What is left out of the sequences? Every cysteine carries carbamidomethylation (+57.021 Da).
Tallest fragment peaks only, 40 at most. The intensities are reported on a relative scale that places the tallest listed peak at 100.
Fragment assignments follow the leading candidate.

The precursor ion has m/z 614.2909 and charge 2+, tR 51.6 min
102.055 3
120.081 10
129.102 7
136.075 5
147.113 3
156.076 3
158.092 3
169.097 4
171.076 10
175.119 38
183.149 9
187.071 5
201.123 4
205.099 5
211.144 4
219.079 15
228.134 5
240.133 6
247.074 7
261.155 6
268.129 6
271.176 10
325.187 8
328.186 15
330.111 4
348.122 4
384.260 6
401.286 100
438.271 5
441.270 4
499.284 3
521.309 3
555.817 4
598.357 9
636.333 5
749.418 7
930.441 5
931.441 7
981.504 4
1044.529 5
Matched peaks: y1 (147.11); y2 (261.16); y4 (521.31); y5 (636.33); y6 (749.42); y8 (981.50); b2 (247.07); b3 (348.12); y1-18 (129.10); b3-18 (330.11); a2 (219.08); imm(F) (120.08)
Peptide call: DMTMLDFLNK [confident]
Modified residues: none | Share of listed intensity explained: 21% | Cleavages seen: 7 of 9 | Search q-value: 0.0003 | Observed mass: 1226.567 Da | Stretches of unproven order: D1-M2, F7-L8

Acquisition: In terms of species, the sample is from Arabidopsis thaliana. Experimental condition: material: anthers; time: flower stage 12-15; genotype: QQS overexpression (35S:QQS-Flag); extract: anti-FLAG immunoprecipitation. The protease used was trypsin. For these measurements the instrument was LTQ and fragmentation was done by HCD.